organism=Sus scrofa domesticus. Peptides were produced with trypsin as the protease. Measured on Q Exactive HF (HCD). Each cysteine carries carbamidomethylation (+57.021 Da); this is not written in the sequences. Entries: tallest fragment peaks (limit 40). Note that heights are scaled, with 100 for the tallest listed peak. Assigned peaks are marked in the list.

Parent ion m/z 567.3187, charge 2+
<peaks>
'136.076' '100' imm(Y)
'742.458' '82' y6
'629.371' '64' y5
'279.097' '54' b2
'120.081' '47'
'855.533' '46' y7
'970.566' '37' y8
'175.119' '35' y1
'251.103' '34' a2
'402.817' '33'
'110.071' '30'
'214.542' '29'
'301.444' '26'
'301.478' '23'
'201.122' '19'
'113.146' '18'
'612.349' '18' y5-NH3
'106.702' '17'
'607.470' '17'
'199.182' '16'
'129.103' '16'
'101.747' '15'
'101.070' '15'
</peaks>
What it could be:
  YDIINNILR, 99%
Formula: C51H84N14O15 | Mass error: -1.1 ppm | Matched intensity: 59% | Bonds covered: 5 of 8 | Stretches of unproven order: N5-L8